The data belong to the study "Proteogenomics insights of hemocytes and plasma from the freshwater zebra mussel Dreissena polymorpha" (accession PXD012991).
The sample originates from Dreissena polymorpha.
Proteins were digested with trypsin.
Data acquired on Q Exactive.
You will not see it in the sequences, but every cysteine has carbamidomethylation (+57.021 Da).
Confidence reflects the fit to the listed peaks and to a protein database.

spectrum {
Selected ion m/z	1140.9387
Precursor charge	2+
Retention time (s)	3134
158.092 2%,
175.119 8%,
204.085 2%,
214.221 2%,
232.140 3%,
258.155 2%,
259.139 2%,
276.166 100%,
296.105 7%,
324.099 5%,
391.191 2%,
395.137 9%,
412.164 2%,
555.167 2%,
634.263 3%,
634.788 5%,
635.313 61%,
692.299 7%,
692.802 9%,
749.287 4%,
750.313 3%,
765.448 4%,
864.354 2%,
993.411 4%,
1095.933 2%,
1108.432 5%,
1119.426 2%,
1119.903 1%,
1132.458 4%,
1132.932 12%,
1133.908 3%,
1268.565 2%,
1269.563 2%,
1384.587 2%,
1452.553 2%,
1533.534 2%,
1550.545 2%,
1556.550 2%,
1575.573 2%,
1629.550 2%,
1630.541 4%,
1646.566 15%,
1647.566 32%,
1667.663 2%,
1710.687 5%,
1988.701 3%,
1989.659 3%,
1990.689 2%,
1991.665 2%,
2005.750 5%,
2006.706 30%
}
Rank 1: CYACPMDDTTCRDPFDTR (secure)
Mods: only the fixed ones | Formula: C91H137N27O34S4 | Calculated mass: 2279.8704 Da | Error: -3.3 ppm | Cleavages seen: 9 of 17 | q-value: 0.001 | Source protein: Protein quiver (DPMN_185847, A0A9D4DPE0) | Neutral mass: 2279.863 Da | Stretches of unproven order: C1-Y2, P5-D7, T9-D13, P14-F15
Fragment annotation: y1-NH3 (158.092); y1 (175.119); y2-H2O (258.155); y2-NH3 (259.139); y2 (276.166); a2 (296.105); b2 (324.099); y3 (391.191); b3 (395.137); b4 (555.167); y10²⁺ (634.788); y5 (635.313); y11²⁺ (692.299); y11²⁺ 13C (692.802); y10 (1268.565); y10 13C (1269.563); b13-NH3 (1629.550); b13-NH3 13C (1630.541); b13 (1646.566); b16-NH3 (1988.701)